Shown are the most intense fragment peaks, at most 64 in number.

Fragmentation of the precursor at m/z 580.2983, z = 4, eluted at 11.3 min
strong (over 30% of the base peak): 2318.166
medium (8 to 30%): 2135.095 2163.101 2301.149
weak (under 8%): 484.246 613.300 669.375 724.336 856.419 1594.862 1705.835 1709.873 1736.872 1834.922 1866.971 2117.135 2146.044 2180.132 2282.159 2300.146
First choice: RTPEEKDRILVQEDRAPEH - 90%
Modifications: none
Matched intensity: 86%
Bonds covered: 7 of 18
Residues whose order the peaks leave open: R1-E4, K6-D7, R8-V11, Q12-E13, R15-E18
Assignments: b4 484.25, b5 613.30, b11(2+) 669.38, y6 724.34, b7 856.42, b13 1594.86, b14 1709.87, y15 1834.92, a18 2135.10, b18-NH3 2146.04, b18 2163.10, precursor 2318.17

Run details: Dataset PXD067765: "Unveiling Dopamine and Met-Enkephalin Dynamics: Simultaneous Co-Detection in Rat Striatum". Species sampled: Rattus norvegicus. Fast-scan cyclic voltammetry at carbon microelectrodes was used to co-detect dopamine and met-enkephalin release in rat striatal slices under electrical stimulation of varying parameters. Peptides released from slices were captured on C18 microbeads and analysed by mass spectrometry to validate the enkephalin signals. The sample: material: striatal slice releasate; extract: C18 microbead capture. No digest: the peptides were measured without adding a protease. The experiment used timsTOF Pro 2 as its mass spectrometer.